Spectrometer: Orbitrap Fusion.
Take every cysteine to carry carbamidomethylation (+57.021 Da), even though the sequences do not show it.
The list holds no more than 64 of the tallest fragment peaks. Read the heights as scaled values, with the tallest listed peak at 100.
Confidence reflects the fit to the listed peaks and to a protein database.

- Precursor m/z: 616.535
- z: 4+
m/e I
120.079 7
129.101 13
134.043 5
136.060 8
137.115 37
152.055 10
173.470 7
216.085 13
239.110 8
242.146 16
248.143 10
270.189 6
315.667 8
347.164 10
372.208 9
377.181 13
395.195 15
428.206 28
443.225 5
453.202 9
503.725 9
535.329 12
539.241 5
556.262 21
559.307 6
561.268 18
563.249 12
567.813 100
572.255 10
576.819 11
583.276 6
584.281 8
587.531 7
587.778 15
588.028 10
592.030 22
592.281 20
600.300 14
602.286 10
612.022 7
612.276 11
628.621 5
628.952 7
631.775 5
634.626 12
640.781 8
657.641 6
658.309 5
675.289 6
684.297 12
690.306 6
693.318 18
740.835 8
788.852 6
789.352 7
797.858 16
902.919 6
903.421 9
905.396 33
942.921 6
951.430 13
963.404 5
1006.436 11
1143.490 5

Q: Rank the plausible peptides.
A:
1. K[Label:13C(6)15N(2)]EEPS[Phospho]PLNLSHHTPDHQGEGR[Label:13C(6)15N(4)] 99%

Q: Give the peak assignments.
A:
- 905.396: y8
- 428.206: y4
- 592.030: precursor-H3PO4^4
- 556.262: y5
- 592.281: precursor-H3PO4^4+i
- 693.318: y6
- 561.268: b5-H3PO4
- 797.858: y14^2
- 242.146: y2
- 395.195: b3
- 377.181: b3-H2O
- 684.297: y12^2
- 563.249: y10-H2O^2
- 612.276: precursor-H2O^4+i
- 1006.436: y9
- 347.164: y6^2
- 602.286: y16^3
- 248.143: b2-H2O
- 572.255: y10^2
- 453.202: y8^2
- 503.725: y9^2
- 903.421: y16^2+i
- 740.835: y13^2
- 640.781: y11^2
- 239.110: HT internal
- 612.022: precursor-H2O^4
- 789.352: y14-NH3^2
- 788.852: y14-H2O^2
- 675.289: y12-H2O^2
- 902.919: y16^2
- 690.306: y18^3
- 1143.490: y10
- 631.775: y11-H2O^2
- 539.241: y5-NH3
- 443.225: b8-H3PO4^2

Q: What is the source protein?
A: Ataxin-1-like (ATXN1L, P0C7T5), residues 357 to 377.

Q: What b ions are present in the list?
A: b3.

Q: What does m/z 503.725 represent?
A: The signal at m/z 503.725 is annotated y9^2: the last 9 residues (TPDHQGEGR), charge 2+.